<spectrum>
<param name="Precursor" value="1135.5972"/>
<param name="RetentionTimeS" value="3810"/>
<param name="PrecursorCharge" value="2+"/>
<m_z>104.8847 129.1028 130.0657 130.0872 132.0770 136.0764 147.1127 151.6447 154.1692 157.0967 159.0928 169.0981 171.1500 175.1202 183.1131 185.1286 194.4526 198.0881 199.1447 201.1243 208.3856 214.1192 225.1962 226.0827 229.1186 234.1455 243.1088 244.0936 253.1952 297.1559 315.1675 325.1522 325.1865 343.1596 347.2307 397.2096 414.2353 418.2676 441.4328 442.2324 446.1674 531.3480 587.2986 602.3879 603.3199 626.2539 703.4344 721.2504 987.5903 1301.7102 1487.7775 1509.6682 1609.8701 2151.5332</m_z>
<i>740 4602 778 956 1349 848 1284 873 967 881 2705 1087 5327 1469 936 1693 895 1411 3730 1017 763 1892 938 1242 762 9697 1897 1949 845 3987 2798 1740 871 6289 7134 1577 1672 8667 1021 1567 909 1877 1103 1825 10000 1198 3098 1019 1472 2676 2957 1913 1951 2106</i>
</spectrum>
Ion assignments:
- y1-H2O, 129.1028
- y1-NH3, 130.0872
- y1, 147.1127
- internal GV, 157.0967
- Imm-W, 159.0928
- a2, 171.1500
- internal LS-H2O, 183.1131
- internal AL, 185.1286
- b2, 199.1447
- internal LS, 201.1243
- internal VN, 214.1192
- internal EGG-H2O, 226.0827
- internal VE, 229.1186
- y2, 234.1455
- internal NQ, 243.1088
- internal EGG, 244.0936
- internal VEGG, 343.1596
- y3, 347.2307
- a5, 414.2353
- y4, 418.2676
- b5, 442.2324
- y5, 531.3480
- y6, 602.3879
- y7, 703.4344
- y10, 987.5903
- y12, 1301.7102
- y14, 1487.7775
Possible peptides: {"VVEGGVNQGEWQNGLTALALSK": 0.99}
Elemental formula: C99H160N28O33; Share of listed intensity explained: 64%; Backbone bonds with an ion: 12 of 21; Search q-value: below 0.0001; Precursor neutral mass: 2269.180 Da; Residues the ladder does not order: E3-G5, V6-Q8, G9-E10, W11-Q12, N13-L15

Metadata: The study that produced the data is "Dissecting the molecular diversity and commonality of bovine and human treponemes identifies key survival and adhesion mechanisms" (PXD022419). Recorded for this sample: material: cell pellet. The sample was digested using trypsin. Spectra from Q Exactive.